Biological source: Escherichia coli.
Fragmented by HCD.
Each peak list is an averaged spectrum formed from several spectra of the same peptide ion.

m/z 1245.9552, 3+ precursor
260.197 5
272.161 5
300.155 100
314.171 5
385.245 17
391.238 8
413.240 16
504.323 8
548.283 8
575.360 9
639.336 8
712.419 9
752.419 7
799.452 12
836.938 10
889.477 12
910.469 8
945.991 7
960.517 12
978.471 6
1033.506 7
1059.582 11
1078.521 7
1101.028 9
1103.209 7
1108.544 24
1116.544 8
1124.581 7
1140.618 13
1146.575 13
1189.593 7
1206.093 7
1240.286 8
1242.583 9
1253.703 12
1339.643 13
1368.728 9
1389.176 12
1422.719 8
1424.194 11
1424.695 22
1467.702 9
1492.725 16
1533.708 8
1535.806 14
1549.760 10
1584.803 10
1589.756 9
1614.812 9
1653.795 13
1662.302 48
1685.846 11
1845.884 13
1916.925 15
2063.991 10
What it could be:
#1 VAEIPELHAVSEFIHFAC[+57.0215]TSEDINNLSHALMLK	firm, 99%
Modified residues: carbamidomethylation on C18
Theoretical neutral mass: 3734.8437 Da
Cleavages seen: 23 of 32
Protein match: Adenylosuccinate lyase (purB, P0AB89)
Location: 104-136
Organism: Escherichia coli
Residues whose order the peaks leave open: V1-E3, P5-E6, S11-F13, S20-E21, N24-L26, L32-K33
Interpreted peaks: y2 = 260.197, a3 = 272.161, b3 = 300.155, internal-AEI = 314.171, a4 = 385.245, y3 = 391.238, b4 = 413.240, y4 = 504.323, internal-PELHA = 548.283, y5 = 575.360, b6 = 639.336, y6 = 712.419, b7 = 752.419, y7 = 799.452, b15++ = 836.938, b8 = 889.477, b16++ = 910.469, b17++ = 945.991, b9 = 960.517, b10 = 1059.582, y19++ = 1101.028, y10 = 1140.618, prec-NH3+++ = 1240.286, y11 = 1253.703, y12 = 1368.728, b13 = 1422.719, y25++ = 1424.194, y25++ 13C = 1424.695, y26++ = 1492.725, b14 = 1535.806, y14 = 1584.803, y29-NH3++ = 1653.795, y29++ = 1662.302, y15 = 1685.846, y16 = 1845.884, y17 = 1916.925, y18 = 2063.991